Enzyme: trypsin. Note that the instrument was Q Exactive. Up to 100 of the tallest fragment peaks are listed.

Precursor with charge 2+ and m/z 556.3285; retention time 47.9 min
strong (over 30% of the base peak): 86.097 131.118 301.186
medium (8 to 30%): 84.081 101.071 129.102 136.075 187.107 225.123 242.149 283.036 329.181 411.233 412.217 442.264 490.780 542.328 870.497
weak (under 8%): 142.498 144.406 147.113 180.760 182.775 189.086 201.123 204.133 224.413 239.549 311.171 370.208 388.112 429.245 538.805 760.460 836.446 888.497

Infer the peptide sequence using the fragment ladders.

The 2+ precursor ion, m/z 556.3285, has neutral mass 1110.642 Da.

The y ions, taken from the C-terminus, build up from water plus a proton (19.018):
y1 147.113: +128.095 = K
y2 204.133: +57.020 = G
y3 301.186: +97.053 = P
y4 429.245: +128.059 = Q
y5 542.328: +113.083 = L/I
y(n) 870.497: +328.169 = a gap, left open
From the final y ion to the whole peptide (MH+): 241.15 = a gap (could be L/I + Q, in either order)

b series from the N-terminal end, starting value H+ (1.007):
b2 242.149: +241.142 = a gap (could be L/I + Q, in either order)
b3 329.181: +87.032 = S
b4 442.264: +113.083 = L/I

From b 442.264, y 542.328 and the neutral mass: 128.06 = Q

Combined: [241.142 Da]SLQLQPGK. These steps give only the mass of each gap. L is written for L/I.

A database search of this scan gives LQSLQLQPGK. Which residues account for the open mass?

- LQ: calculated 241.143, observed 241.142
The peptide's calculated mass is 1110.640 Da.

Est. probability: 99%
Peaks accounted for: {"y1": 147.113, "y2": 204.133, "y3": 301.186, "y4": 429.245, "y5": 542.328, "y8": 870.497, "b2": 242.149, "b3": 329.181, "b4": 442.264, "y1-H2O": 129.102, "y2-NH3": 187.107, "y4-H2O": 411.233, "y4-NH3": 412.217, "y9-H2O^2": 490.780, "b2-NH3": 225.123, "b3-H2O": 311.171, "internal SL": 201.123, "internal QLQ": 370.208, "immonium K-NH3": 84.081, "immonium L/I": 86.097, "immonium Q": 101.071}